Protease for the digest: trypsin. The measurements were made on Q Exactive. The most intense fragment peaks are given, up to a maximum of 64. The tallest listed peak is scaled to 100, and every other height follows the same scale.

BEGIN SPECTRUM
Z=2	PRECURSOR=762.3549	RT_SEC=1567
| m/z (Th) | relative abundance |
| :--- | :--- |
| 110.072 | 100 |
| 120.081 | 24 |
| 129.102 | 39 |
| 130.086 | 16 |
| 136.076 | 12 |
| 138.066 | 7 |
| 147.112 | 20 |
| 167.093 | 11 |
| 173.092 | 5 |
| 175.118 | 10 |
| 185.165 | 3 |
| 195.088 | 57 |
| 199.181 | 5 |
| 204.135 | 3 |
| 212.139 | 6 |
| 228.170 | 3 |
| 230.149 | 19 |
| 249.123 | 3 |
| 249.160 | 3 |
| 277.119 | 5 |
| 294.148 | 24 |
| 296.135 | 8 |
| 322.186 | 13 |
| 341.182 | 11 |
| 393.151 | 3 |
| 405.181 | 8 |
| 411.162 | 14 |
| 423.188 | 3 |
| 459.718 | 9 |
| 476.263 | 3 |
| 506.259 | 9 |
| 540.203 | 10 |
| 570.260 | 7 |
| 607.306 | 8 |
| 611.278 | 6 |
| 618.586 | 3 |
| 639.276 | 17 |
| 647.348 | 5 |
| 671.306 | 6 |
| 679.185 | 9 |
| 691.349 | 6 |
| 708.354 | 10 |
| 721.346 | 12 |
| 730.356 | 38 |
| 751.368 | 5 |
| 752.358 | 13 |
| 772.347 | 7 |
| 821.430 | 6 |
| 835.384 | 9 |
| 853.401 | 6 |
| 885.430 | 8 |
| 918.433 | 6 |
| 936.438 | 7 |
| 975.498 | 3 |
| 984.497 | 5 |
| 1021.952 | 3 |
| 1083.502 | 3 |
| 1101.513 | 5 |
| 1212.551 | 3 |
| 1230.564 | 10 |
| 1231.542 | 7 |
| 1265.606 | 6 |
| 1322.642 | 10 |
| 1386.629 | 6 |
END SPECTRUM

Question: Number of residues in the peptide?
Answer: Peptide length = 13 residues.

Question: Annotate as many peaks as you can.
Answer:
147.112 → y1 +K
294.148 → y2 +M[Oxidation]
423.188 → y3 +E
570.260 → y4 +F
671.306 → y5 +T
772.347 → y6 +T
885.430 → y7 +I
984.497 → y8 +V
1386.629 → y12
195.088 → b2 +HG
296.135 → b3 +T
411.162 → b4 +D
540.203 → b5 +E
639.276 → b6 +V
752.358 → b7 +I
853.401 → b8 +T
1101.513 → b10 +TF
1230.564 → b11 +E
129.102 → y1-H2O
130.086 → y1-NH3
230.149 → y2-CH4SO
277.119 → y2-NH3
405.181 → y3-H2O
506.259 → y4-CH4SO
607.306 → y5-CH4SO
708.354 → y6-CH4SO
1322.642 → y12-CH4SO
393.151 → b4-H2O
835.384 → b8-H2O
936.438 → b9-H2O
1083.502 → b10-H2O
1212.551 → b11-H2O
167.093 → a2
611.278 → a6
730.356 → p-CH4SO++
249.123 → TF internal
110.072 → imm H
120.081 → imm F

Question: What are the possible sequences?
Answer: HGTDEVITTFEM[Oxidation]K
Assignment confidence: near certain

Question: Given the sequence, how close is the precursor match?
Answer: Using the theoretical m/z of 762.3560, one obtains an error of -1.4 ppm.

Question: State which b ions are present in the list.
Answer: b2, b3, b4, b5, b6, b7, b8, b10 and b11.

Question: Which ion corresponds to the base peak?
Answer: mz=110.072; ion=imm H; description=the immonium ion of histidine